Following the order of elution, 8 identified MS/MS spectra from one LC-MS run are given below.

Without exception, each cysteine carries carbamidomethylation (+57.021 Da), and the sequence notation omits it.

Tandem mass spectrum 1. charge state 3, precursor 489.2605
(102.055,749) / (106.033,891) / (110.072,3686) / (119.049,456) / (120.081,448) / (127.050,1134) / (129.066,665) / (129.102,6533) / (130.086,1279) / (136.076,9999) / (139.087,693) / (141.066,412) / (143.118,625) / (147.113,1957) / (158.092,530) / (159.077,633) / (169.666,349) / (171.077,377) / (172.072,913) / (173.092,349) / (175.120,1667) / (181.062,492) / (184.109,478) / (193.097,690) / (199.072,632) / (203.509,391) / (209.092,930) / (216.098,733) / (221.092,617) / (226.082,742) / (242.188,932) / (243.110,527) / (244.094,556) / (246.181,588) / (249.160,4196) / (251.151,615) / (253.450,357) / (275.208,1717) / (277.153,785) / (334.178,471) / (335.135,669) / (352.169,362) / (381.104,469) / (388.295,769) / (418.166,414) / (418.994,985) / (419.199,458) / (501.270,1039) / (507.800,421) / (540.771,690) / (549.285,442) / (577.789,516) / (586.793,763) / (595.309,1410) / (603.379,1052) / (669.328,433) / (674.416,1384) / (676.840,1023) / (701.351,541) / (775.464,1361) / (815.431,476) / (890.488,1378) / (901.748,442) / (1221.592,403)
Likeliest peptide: IYGNQDTASQLKK
Posterior probability: 99%
Calculated monoisotopic mass: 1464.7573 Da
Peak labels:
y1-H2O 129.102
y1-NH3 130.086
imm(Y) 136.076
AS-H2O internal 141.066
y1 147.113
AS internal 159.077
GN internal 172.072
TA internal 173.092
YG-CO internal 193.097
SQ internal 216.098
YG internal 221.092
NQ internal 243.110
QD internal 244.094
a2 249.160
y2 275.208
b2 277.153
b3 334.178
YGN internal 335.135
y11-NH3²⁺ 586.793
y11²⁺ 595.309
y5 603.379
y6 674.416
y12²⁺ 676.840
y7 775.464
y8 890.488

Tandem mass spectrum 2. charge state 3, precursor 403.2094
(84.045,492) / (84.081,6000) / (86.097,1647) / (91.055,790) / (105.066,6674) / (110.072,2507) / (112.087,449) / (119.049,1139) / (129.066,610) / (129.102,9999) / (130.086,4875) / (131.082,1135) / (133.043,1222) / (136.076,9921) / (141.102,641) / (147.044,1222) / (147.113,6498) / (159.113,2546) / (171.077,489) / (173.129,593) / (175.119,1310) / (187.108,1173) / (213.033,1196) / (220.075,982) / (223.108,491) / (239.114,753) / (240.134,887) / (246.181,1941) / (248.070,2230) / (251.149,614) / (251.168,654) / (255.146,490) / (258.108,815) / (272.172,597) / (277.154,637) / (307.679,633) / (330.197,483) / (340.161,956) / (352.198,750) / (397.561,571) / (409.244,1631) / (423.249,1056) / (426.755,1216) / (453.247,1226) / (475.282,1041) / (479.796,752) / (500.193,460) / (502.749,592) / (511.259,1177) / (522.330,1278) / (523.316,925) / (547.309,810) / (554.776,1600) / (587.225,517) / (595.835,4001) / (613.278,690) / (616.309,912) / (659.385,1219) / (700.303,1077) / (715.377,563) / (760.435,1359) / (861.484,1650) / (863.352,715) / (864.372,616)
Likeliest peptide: VSCTTHLYVK
Posterior probability: 99%
Calculated monoisotopic mass: 1206.6067 Da
Peak labels:
imm(K-NH3) 84.081
imm(L/I) 86.097
imm(H) 110.072
y1-H2O 129.102
y1-NH3 130.086
imm(C(cam)) 133.043
imm(Y) 136.076
y1 147.113
a2 159.113
b2 187.108
SC-CO internal 220.075
TH internal 239.114
y2 246.181
SC internal 248.070
HL internal 251.149
LY internal 277.154
y5²⁺ 330.197
TTH internal 340.161
THL internal 352.198
y3 409.244
TTHL internal 453.247
CTTH internal 500.193
y8-NH3²⁺ 502.749
y8²⁺ 511.259
y4 522.330
y9²⁺ 554.776
y5 659.385
y6 760.435
y7 861.484

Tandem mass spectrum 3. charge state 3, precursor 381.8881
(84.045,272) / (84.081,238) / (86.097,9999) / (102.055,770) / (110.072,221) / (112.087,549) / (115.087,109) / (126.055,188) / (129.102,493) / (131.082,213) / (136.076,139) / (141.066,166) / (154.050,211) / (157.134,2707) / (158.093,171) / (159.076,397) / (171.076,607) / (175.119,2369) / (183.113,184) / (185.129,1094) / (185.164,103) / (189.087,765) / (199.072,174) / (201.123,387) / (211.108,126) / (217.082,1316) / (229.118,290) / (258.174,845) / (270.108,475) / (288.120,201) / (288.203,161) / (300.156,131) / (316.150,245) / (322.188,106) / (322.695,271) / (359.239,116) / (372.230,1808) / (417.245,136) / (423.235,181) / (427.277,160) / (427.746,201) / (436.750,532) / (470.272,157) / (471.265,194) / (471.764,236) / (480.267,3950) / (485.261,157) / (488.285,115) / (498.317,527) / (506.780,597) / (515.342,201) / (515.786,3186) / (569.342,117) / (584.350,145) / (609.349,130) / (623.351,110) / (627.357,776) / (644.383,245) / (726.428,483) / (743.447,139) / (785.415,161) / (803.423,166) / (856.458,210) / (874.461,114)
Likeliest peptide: LASEVEALRR
Posterior probability: 99%
Calculated monoisotopic mass: 1142.6408 Da
Peak labels:
imm(E-H2O) 84.045
imm(L/I) 86.097
imm(E) 102.055
imm(R-NH3) 112.087
AS-CO internal 131.082
AS-H2O internal 141.066
a2 157.134
y1-NH3 158.093
AS internal 159.076
y1 175.119
b2 185.129
SE-CO internal 189.087
SE-H2O internal 199.072
EV-CO internal 201.123
EV-H2O internal 211.108
SE internal 217.082
EV internal 229.118
y4²⁺ 258.174
ASE-H2O internal 270.108
ASE internal 288.120
VEA internal 300.156
SEV internal 316.150
y5²⁺ 322.695
y6²⁺ 372.230
y3-NH3 427.277
y7-H2O²⁺ 427.746
y7²⁺ 436.750
EALR internal 470.272
y8-H2O²⁺ 471.265
y8²⁺ 480.267
y4-NH3 498.317
y9-H2O²⁺ 506.780
y4 515.342
y9²⁺ 515.786
y5-NH3 627.357
y5 644.383
y6-NH3 726.428
y6 743.447

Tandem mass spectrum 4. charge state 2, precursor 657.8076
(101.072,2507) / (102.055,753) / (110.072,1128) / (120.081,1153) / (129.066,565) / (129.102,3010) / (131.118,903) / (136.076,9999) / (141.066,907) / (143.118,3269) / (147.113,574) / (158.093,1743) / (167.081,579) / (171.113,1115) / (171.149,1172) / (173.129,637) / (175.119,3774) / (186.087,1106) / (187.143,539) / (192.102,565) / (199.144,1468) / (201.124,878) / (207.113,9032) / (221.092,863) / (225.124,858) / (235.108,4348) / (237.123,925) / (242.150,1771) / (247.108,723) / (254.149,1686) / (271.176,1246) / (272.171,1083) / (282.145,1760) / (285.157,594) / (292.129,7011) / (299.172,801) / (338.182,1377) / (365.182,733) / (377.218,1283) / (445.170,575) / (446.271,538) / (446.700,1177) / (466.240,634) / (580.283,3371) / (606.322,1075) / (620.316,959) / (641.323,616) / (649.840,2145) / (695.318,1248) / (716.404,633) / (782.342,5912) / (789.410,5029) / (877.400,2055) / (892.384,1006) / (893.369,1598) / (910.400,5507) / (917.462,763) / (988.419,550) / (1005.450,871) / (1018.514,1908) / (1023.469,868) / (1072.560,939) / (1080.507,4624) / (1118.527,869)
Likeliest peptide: AYGLQSDNQYR
Posterior probability: 99%
Calculated monoisotopic mass: 1313.6000 Da
Peak labels:
imm(Q) 101.072
imm(Y) 136.076
GL-CO internal 143.118
y1-NH3 158.093
GL internal 171.113
y1 175.119
a2 207.113
YG internal 221.092
b2 235.108
LQ internal 242.150
b3 292.129
GLQ internal 299.172
y2 338.182
QSDN internal 445.170
y7-H2O²⁺ 446.700
y3 466.240
y4 580.283
y5 695.318
y6 782.342
y7-H2O 892.384
y7-NH3 893.369
y7 910.400
y9 1080.507

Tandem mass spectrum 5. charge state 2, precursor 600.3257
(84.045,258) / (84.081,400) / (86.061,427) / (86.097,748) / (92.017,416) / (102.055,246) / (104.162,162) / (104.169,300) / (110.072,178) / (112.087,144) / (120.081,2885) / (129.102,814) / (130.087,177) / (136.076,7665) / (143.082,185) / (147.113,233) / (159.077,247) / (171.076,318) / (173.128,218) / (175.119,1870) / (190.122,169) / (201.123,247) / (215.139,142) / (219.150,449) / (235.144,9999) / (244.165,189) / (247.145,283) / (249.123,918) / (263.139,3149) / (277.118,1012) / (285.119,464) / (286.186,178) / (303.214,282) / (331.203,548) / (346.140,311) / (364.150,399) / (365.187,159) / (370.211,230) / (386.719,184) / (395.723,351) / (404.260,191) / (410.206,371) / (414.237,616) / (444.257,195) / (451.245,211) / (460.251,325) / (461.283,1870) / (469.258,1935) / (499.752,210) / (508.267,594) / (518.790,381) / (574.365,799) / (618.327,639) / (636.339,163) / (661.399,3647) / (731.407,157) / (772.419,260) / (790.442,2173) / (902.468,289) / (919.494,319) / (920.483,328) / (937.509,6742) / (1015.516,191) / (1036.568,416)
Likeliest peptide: YVFESIGTKR
Posterior probability: 99%
Calculated monoisotopic mass: 1198.6346 Da
Protein: Myosin-binding protein C, cardiac-type (A0A481B669)
Peak labels:
imm(E-H2O) 84.045
imm(K-NH3) 84.081
imm(L/I) 86.097
imm(E) 102.055
imm(R-NH3) 112.087
imm(F) 120.081
imm(Y) 136.076
GT internal 159.077
SI-CO internal 173.128
y1 175.119
SI internal 201.123
VF-CO internal 219.150
a2 235.144
VF internal 247.145
FE-CO internal 249.123
b2 263.139
FE internal 277.118
y2-NH3 286.186
y2 303.214
y6²⁺ 331.203
FES-H2O internal 346.140
FES internal 364.150
y7-H2O²⁺ 386.719
y7²⁺ 395.723
y3 404.260
b3 410.206
y4-NH3 444.257
y8-H2O²⁺ 460.251
y4 461.283
y8²⁺ 469.258
y9²⁺ 518.790
y5 574.365
y6 661.399
y7 790.442
y8-H2O 919.494
y8-NH3 920.483
y8 937.509
y9 1036.568

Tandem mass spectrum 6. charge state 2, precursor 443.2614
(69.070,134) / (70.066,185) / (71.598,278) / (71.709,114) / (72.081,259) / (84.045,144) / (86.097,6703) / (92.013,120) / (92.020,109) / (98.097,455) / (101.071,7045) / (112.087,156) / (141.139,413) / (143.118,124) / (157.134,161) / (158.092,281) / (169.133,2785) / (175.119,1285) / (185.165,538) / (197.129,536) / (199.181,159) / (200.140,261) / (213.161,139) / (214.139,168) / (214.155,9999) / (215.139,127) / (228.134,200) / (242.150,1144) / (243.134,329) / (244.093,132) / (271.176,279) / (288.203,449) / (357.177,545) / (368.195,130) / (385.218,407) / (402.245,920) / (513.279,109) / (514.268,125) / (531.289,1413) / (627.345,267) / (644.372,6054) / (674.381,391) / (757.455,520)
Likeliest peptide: GALLDQIR
Posterior probability: 98%
Calculated monoisotopic mass: 884.5080 Da
Protein: Actin nucleation-promoting factor WAS (WAS, A0A0B8RT02)
Peak labels:
imm(Q-NH3) 84.045
imm(L/I) 86.097
a2 101.071
imm(R-NH3) 112.087
y1-NH3 158.092
y1 175.119
a3 214.155
b3 242.150
DQ internal 244.093
y2-NH3 271.176
y2 288.203
LDQ internal 357.177
y4-H2O 513.279
y4 531.289
y5-NH3 627.345
y5 644.372
y6 757.455

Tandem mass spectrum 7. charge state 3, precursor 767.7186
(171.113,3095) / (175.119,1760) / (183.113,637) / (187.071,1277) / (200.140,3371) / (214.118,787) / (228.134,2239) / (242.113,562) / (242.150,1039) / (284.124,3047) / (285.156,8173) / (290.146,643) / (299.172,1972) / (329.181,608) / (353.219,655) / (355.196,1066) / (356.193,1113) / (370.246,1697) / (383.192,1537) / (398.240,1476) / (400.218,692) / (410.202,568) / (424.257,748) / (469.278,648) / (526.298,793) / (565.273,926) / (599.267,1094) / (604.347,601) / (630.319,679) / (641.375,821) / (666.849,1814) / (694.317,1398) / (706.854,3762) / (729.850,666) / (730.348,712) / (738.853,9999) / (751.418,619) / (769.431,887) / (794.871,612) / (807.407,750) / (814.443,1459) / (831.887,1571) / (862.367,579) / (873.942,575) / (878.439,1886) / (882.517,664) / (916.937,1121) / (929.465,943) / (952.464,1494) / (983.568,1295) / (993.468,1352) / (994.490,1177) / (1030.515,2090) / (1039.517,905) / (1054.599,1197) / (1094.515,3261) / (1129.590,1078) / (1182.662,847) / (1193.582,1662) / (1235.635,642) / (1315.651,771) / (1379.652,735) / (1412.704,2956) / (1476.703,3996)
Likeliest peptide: AVNIAGIGEPGEVTDAIEM[Oxidation]KDR
Posterior probability: 99%
Calculated monoisotopic mass: 2300.1318 Da
Peak labels:
b2 171.113
y1 175.119
GE internal 187.071
NI-CO internal 200.140
VN internal 214.118
NI internal 228.134
IAG internal 242.150
GEP internal 284.124
b3 285.156
y2 290.146
NIA internal 299.172
NIAG internal 356.193
a4 370.246
PGEV internal 383.192
b4 398.240
b5 469.278
b6 526.298
y4 565.273
PGEVTD internal 599.267
y5-CH4SO 630.319
y5 694.317
y13-CH4SO²⁺ 706.854
y13-H2O²⁺ 729.850
y13-NH3²⁺ 730.348
y13²⁺ 738.853
y6 807.407
y7-CH4SO 814.443
y15²⁺ 831.887
y7 878.439
y17²⁺ 916.937
y8-CH4SO 929.465
y18²⁺ 952.464
y8 993.468
y9-CH4SO 1030.515
y9 1094.515
y10-CH4SO 1129.590
y10 1193.582
y12-CH4SO 1315.651
y12 1379.652
y13-CH4SO 1412.704
y13 1476.703

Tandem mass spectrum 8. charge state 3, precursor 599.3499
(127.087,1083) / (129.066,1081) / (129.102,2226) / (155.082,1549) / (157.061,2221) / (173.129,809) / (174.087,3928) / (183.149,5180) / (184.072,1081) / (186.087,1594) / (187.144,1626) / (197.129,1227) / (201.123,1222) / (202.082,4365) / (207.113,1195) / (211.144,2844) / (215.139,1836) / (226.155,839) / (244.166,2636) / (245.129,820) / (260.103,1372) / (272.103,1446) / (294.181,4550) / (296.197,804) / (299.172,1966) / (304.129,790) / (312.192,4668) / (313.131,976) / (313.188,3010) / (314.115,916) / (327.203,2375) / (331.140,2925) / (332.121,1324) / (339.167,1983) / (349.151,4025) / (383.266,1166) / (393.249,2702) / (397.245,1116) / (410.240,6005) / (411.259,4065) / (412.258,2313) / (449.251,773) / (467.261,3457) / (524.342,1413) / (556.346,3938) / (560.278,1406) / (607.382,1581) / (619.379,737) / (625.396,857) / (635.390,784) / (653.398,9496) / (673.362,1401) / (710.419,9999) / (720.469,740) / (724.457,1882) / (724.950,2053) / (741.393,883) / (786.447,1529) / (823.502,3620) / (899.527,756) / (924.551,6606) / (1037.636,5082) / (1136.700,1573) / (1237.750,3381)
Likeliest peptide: NSFPITVITLGPPSKPK
Posterior probability: 99%
Calculated monoisotopic mass: 1795.0244 Da
Peak labels:
GP-CO internal 127.087
y1-H2O 129.102
GP internal 155.082
TV-CO internal 173.129
a2 174.087
PI-CO internal 183.149
b2-H2O 184.072
IT-CO internal 187.144
IT-H2O internal 197.129
TV internal 201.123
b2 202.082
PI internal 211.144
IT internal 215.139
y2-H2O 226.155
y2 244.166
FP internal 245.129
PIT-H2O internal 294.181
PIT internal 312.192
PSK internal 313.188
y6²⁺ 327.203
b3-H2O 331.140
b3-NH3 332.121
GPPS internal 339.167
b3 349.151
PPSK internal 410.240
PITV internal 411.259
y8²⁺ 412.258
PITVI internal 524.342
y5 556.346
y12²⁺ 619.379
PITVIT internal 625.396
y6-H2O 635.390
y6 653.398
y7 710.419
b7-H2O 741.393
y8 823.502
y9 924.551
y10 1037.636
y11 1136.700
y12 1237.750

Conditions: The sample was taken from Sus scrofa domesticus. Porcine hearts decellularized and processed to ECM hydrogel; bottom-up proteomics digestion; LC-MS/MS on Q Exactive HF. Experimental condition: material: decellularized heart extracellular matrix hydrogel. Digestion enzyme: trypsin. Acquired on Q Exactive HF with HCD.